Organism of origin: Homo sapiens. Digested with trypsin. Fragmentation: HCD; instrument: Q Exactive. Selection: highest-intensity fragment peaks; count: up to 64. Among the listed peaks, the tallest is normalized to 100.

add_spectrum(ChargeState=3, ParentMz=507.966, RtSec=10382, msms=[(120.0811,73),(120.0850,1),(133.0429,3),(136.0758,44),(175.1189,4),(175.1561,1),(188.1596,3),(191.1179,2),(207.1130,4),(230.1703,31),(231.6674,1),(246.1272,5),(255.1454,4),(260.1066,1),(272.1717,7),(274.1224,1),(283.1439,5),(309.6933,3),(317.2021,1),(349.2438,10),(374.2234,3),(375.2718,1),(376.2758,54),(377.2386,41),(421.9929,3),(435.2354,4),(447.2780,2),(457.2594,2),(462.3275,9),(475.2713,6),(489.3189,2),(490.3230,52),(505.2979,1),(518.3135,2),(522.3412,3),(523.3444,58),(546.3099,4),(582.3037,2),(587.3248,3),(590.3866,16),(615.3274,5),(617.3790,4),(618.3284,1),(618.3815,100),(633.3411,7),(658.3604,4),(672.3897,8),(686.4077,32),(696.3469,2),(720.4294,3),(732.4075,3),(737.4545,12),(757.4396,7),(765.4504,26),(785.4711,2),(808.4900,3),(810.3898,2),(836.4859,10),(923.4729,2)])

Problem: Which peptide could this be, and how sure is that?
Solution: (+229.16)-FLQFAYFK(+229.16)
ID confidence: 0.99

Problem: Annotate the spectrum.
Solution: 618.3815 [b3], 120.0811 [imm F], 523.3444 [y2], 376.2758 [y1], 490.3230 [b2], 136.0758 [imm Y], 377.2386 [b1], 686.4077 [y3], 230.1703 [whole tag], 765.4504 [b4], 590.3866 [a3], 737.4545 [a4], 836.4859 [b5], 349.2438 [a1], 462.3275 [a2], 757.4396 [y4], 808.4900 [a5]

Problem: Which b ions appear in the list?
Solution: b1, b2, b3, b4 and b5.